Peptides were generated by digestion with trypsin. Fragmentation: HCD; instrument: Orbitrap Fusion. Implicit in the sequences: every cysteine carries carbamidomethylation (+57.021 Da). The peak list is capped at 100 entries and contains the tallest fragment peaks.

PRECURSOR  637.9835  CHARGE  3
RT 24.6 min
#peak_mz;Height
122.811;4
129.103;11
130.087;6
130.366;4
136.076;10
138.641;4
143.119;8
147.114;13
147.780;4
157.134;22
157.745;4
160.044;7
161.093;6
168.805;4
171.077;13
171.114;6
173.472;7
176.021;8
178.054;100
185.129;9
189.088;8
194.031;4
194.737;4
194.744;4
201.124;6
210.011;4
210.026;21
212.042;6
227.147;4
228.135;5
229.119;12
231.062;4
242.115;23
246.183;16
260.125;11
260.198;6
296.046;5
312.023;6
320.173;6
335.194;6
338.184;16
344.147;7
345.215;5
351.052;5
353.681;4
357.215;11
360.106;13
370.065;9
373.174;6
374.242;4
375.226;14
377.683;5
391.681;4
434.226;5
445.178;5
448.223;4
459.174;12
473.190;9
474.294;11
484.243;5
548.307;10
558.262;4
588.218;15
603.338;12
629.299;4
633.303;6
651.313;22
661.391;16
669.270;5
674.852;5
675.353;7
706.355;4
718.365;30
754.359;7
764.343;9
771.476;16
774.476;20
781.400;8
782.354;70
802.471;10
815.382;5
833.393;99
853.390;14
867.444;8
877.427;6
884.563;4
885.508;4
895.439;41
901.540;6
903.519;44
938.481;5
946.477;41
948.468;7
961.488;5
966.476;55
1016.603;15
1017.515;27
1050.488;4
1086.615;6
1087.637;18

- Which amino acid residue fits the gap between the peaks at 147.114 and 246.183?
  The residue matching the gap of 99.069 is valine (V), residue mass 99.068.

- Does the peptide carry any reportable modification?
  None.

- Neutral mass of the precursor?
  Mass (neutral) 1910.929 Da, computed as (m/z − 1.00728) × 3.

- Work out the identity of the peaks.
  y1-H2O = 129.103, y1-NH3 = 130.087, y1 = 147.114, int(LA-CO) = 157.134, int(LA) = 185.129, b2 = 201.124, int(ID) = 229.119, int(DD) = 231.062, y2 = 246.183, b3-H2O = 320.173, b3 = 338.184, int(IDD) = 344.147, y3-H2O = 357.215, int(DDE) = 360.106, y3 = 375.226, b7++ = 391.681, int(PSEM) = 445.178, b8++ = 448.223, int(DDEV) = 459.174, int(IDDE) = 473.190, y4 = 474.294, int(PSEML) = 558.262, y5 = 603.338, int(PSEMLA) = 629.299, b6-H2O = 633.303, b6 = 651.313, y6 = 718.365, a7 = 754.359, b7-H2O = 764.343, b7 = 782.354, y7-H2O = 815.382, y7 = 833.393, a8 = 867.444, b8-H2O = 877.427, b8 = 895.439, a9 = 938.481, y8 = 946.477, b9-H2O = 948.468, b9 = 966.476, y9 = 1017.515

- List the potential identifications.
  ISHPSEMLAIDDEVEVK (0.99)

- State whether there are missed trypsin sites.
  None were missed.

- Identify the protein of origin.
  30S ribosomal protein S1 (rpsA, Q1PZV8, Kuenenia stuttgartiensis), residues 255 to 271; number of other genes with the same peptide: 1.

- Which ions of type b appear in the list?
  b2, b3, b6, b7, b8 and b9.